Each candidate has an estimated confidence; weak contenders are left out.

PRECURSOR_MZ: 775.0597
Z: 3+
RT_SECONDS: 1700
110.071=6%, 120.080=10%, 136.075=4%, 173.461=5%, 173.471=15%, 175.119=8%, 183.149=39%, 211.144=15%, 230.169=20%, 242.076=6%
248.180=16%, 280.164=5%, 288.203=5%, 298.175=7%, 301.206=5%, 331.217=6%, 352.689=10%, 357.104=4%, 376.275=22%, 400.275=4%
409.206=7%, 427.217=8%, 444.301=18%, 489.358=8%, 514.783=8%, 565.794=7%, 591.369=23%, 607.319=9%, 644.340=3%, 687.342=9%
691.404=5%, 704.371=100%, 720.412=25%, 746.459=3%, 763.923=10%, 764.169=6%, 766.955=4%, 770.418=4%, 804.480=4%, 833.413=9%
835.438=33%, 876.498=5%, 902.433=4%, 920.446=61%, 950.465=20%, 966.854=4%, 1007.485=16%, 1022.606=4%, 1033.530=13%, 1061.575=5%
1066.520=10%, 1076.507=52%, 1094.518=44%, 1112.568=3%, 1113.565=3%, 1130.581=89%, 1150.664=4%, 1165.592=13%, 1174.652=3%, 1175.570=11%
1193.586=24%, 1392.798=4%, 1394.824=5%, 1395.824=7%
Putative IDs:
1) [TMT6plex]-TLFEDN[Deamidated]GSVPISEPPTFSR - 0.99
Formula: C101[13C]4H160N23[15N]O35; Theoretical neutral mass: 2322.1582 Da; Error: -0.4 ppm; Explained intensity: 79%; Bonds covered: 15 of 18; Source protein: Inosine/uridine-preferring nucleoside hydrolase domain-containing protein (CTHT_0060110, G0SEY2); Location: 127-145; Taxon: Chaetomium thermophilum; Stretches of unproven order: P15-S18
Ions assigned: 704.371 = y6, 1130.581 = y10, 920.446 = y8, 1076.507 = b8-H2O, 1094.518 = b8, 183.149 = internal-PI-CO, 835.438 = b5, 720.412 = b4, 1193.586 = b9, 591.369 = b3, 230.169 = cleaved tag, 950.465 = b6, 444.301 = b2, 1007.485 = b7, 211.144 = internal-PI, 1033.530 = y9, 1165.592 = a9, 1175.570 = b9-H2O, 1066.520 = a8, 352.689 = y6++, 120.080 = immonium F, 833.413 = y7, 607.319 = y5, 687.342 = y6-NH3, 175.119 = y1, 427.217 = internal-PISE, 298.175 = internal-PIS, 565.794 = y10++, 331.217 = b1, 280.164 = internal-PIS-H2O, 902.433 = y8-H2O, 1113.565 = y10-NH3, 1112.568 = y10-H2O

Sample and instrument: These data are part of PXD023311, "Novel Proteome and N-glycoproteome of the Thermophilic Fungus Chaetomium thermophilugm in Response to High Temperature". The sample was obtained from Thermochaetoides thermophila. Conditions of this sample: strain: CGMCC 3.17990; material: mycelium; medium: CCM medium; time: 3 days growth; temperature: 30, 50 and 55 °C mixed in one TMT set; fraction: 11. Enzymatic digestion was performed using trypsin. Instrument used: Q Exactive Plus. Fragmentation used: HCD.